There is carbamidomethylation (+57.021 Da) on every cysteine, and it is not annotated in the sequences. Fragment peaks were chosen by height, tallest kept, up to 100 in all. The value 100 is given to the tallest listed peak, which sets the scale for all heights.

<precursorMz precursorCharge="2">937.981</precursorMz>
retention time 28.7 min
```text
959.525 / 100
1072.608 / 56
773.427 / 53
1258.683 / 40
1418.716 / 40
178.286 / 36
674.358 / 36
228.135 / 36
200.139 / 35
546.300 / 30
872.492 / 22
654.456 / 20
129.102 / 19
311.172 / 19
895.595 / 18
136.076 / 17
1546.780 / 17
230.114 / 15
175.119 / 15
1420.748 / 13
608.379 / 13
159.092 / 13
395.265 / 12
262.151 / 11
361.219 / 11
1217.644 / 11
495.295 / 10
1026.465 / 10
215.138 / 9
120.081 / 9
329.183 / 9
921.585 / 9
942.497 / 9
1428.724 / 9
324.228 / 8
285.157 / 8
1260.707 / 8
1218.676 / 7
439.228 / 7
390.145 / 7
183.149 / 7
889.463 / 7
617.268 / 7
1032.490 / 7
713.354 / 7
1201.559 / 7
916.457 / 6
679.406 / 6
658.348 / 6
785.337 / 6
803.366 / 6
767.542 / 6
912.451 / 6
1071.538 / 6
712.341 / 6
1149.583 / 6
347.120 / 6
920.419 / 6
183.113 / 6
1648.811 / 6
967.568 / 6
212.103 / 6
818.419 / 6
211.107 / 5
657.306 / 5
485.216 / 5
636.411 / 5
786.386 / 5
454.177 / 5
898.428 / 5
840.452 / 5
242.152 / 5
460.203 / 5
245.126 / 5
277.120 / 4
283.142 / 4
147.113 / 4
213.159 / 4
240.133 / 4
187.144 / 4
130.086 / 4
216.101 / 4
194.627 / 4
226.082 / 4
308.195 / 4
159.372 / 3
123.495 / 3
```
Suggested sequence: NLTQCWLSVVQGQVSR
ID confidence: 99%
Explained intensity: 60%; Cleavages seen: 13 of 15; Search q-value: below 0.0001; From protein: Cullin-9 (Cul9, Q80TT8); Location: 1475-1490
Ion assignments: 175.119 = y1, 262.151 = y2, 361.219 = y3, 546.300 = y5, 674.358 = y6, 773.427 = y7, 872.492 = y8, 959.525 = y9, 1072.608 = y10, 1258.683 = y11, 1418.716 = y12, 1546.780 = y13, 228.135 = b2, 329.183 = b3, 617.268 = b5, 245.126 = y2-NH3, 942.497 = y9-NH3, 211.107 = b2-NH3, 311.172 = b3-H2O, 439.228 = b4-H2O, 785.337 = b6-H2O, 898.428 = b7-H2O, 200.139 = a2, 187.144 = internal LT-CO, 212.103 = internal TQ-H2O, 215.138 = internal LT, 230.114 = internal TQ, 285.157 = internal VQG, 347.120 = internal CW, 390.145 = internal TQC, 460.203 = internal CWL, 159.092 = immonium W

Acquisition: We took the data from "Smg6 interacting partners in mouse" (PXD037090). Sample source (organism): Mus musculus. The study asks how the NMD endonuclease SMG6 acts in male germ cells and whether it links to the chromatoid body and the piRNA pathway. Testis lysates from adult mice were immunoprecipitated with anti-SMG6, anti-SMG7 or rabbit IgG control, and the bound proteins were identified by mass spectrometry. Sample details: material: chromatoid body from testis; genotype: control (Smg6 floxed, Ngn3-Cre negative); extract: DDX4 immunoprecipitation (chromatoid body isolation). Digested with trypsin. Peptides were fragmented with HCD and the spectra were recorded on LTQ Orbitrap Elite.